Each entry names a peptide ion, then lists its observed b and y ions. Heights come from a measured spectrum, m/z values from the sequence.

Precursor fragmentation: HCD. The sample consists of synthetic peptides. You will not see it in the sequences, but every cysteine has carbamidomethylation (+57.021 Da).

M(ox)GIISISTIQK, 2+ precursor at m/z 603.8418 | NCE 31
147.113 70 y1
205.064 350 b2
275.171 160 y2
318.148 999 b3
388.255 90 y3
431.232 50 b4
489.303 70 y4
518.264 10 b5
576.335 220 y5
689.419 150 y6
776.451 649 y7
889.535 859 y8
1002.619 70 y9
1059.641 80 y10

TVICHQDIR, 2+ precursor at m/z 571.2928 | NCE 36
175.119 220 y1
201.123 390 b2
288.203 999 y2
314.207 40 b3
334.677 90 y5^2
403.230 50 y3
414.693 150 y6^2
471.235 70 y7^2
520.769 20 y8^2
531.289 160 y4
668.347 360 y5
739.356 20 b6
828.378 500 y6
854.383 70 b7
941.462 490 y7

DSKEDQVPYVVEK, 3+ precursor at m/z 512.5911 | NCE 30
147.113 60 y1
166.084 20 b3^2
203.066 20 b2
276.155 70 y2
352.148 70 b6^2
367.708 440 y6^2
375.224 140 y3
460.204 50 b4
474.292 100 y4
575.231 80 b5
637.356 140 y5
703.289 490 b6
734.408 999 y6
802.358 70 b7

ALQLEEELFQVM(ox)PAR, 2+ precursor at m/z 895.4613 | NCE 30
175.119 190 y1
185.128 290 b2
313.187 969 b3
343.209 999 y3
426.271 220 b4
490.244 689 y4
555.314 160 b5
589.313 370 y5
684.356 130 b6
717.371 490 y6
813.399 240 b7
864.440 779 y7
926.483 170 b8
977.524 360 y8
1073.551 80 b9
1106.566 340 y9
1201.610 20 b10
1235.609 400 y10
1300.678 300 b11
1364.651 320 y11
1477.736 220 y12

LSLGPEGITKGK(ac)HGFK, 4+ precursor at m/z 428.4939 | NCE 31
147.113 160 y1
201.123 390 b2
294.181 70 y2
351.203 170 y3
358.198 30 y6^2
371.229 60 b4
372.217 20 y10^3
422.245 100 y7^2
447.582 500 y12^3
466.589 60 y13^3
472.769 330 y8^2
473.265 130 b14^3
488.262 140 y4
529.311 70 y9^2
557.822 759 y10^2
622.343 430 y11^2
670.870 280 y12^2
699.380 999 y13^2
715.389 440 y6
799.438 20 y15^2
843.484 180 y7
944.531 300 y8
1057.615 20 y9
1114.637 90 y10
1243.679 20 y11

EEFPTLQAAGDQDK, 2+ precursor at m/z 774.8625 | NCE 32
147.113 70 y1
259.092 999 b2
262.140 110 y2
390.198 170 y3
406.161 80 b3
416.693 10 y8^2
473.235 20 y9^2
505.225 80 y4
562.247 420 y5
572.286 659 y11^2
633.284 500 y6
645.820 240 y12^2
704.321 709 y7
717.345 20 b6
832.380 320 y8
945.464 340 y9
1046.511 270 y10
1143.564 759 y11
1290.632 80 y12

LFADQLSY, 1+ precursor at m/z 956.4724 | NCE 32
182.081 120 y1
261.160 999 b2
269.113 230 y2
332.197 400 b3
382.197 90 y3
447.224 509 b4
575.282 649 b5
688.366 130 b6

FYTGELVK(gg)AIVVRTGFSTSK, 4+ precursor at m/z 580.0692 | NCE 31
147.113 130 y1
234.145 60 y2
285.150 20 y5^2
311.139 180 b2
412.187 40 b3
491.769 110 y9^2
503.291 250 y13^3
536.314 150 y14^3
541.304 410 y10^2
562.293 30 b9^2
574.009 190 y15^3
597.846 470 y11^2
598.251 60 b5
617.023 90 y16^3
633.364 999 y12^2
636.030 160 y17^3
669.713 809 y18^3
711.335 80 b6
724.067 190 y19^3
724.388 250 b19^3
727.362 40 y7
754.433 949 y13^2
803.967 440 y14^2
810.403 60 b7
860.509 300 y15^2
925.031 80 y16^2
953.541 200 y17^2
1004.065 70 y18^2
1081.600 40 y10

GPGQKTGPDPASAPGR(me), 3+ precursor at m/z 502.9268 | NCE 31
155.081 140 b2
172.108 80 y3^2
189.135 50 y1
212.103 40 b3
246.156 10 y2
335.188 420 y7^2
340.162 100 b4
343.209 380 y3
414.246 190 y4
419.706 140 b9^2
441.227 20 y9^2
468.233 80 b10^2
501.278 999 y5
503.751 50 b11^2
520.262 20 y11^2
547.267 20 b12^2
569.304 40 b6
572.315 360 y6
584.309 90 y12^2
626.326 70 b7
648.339 20 y13^2
669.368 509 y7
676.849 180 y14^2
723.378 20 b8
784.395 50 y8
838.405 360 b9
881.448 20 y9
938.469 30 y10
1006.495 10 b11
1039.517 40 y11

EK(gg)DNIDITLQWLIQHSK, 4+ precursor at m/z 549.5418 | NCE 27
147.113 30 y1
234.145 60 y2
357.674 20 b5^2
371.204 130 y3
372.188 50 b2
384.889 20 y9^3
415.188 50 b6^2
418.572 30 y10^3
456.259 90 y7^2
487.215 30 b3
499.262 130 y4
520.288 160 y8^2
522.254 30 b8^2
576.830 350 y9^2
601.258 250 b4
612.346 260 y5
627.354 809 y10^2
683.896 529 y11^2
714.342 70 b5
725.430 200 y6
741.409 999 y12^2
829.369 240 b6
911.510 320 y7
942.453 20 b7
1039.568 140 y8
1152.652 50 y9
1253.700 30 y10

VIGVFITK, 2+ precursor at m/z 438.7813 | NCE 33
147.113 80 y1
213.160 140 b2
248.160 380 y2
270.181 90 b3
361.245 190 y3
389.247 120 y7^2
508.313 210 y4
607.381 50 y5
664.403 999 y6
777.487 200 y7

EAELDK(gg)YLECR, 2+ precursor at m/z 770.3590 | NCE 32
175.119 120 y1
201.087 250 b2
330.130 310 b3
335.150 490 y2
443.214 20 b4
464.192 569 y3
491.742 90 y6^2
549.256 70 y7^2
558.241 30 b5
577.276 639 y4
605.798 100 y8^2
670.319 40 y9^2
705.838 30 y10^2
740.340 999 y5
800.378 20 b6
963.442 20 b7
982.477 490 y6
1076.526 10 b8
1097.504 789 y7
1210.589 350 y8
1339.631 120 y9

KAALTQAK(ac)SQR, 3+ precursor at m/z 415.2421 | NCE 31
175.119 260 y1
195.608 10 y3^2
200.139 30 b2
271.176 110 b3
280.661 80 y4^2
303.178 170 y2
316.180 20 y5^2
384.261 260 b4
390.210 999 y3
485.308 120 b5
487.275 60 y8^2
560.315 539 y4
613.367 120 b6
631.352 669 y5
684.404 140 b7
759.411 70 y6

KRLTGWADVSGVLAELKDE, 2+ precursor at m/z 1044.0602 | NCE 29
148.060 45 y1
391.182 318 y3
504.266 227 y4
586.315 45 b11^2
633.309 136 y5
635.849 182 b12^2
692.391 136 b13^2
704.346 182 y6
727.909 227 b14^2
792.431 500 b15^2
817.430 182 y7
848.973 363 b16^2
913.020 409 b17^2
928.500 409 b8
970.534 999 b18^2
980.013 91 y18^2
1027.568 136 b9
1060.552 91 y10
1159.620 136 y11
1270.690 91 b12
1383.774 91 b13
1454.811 136 b14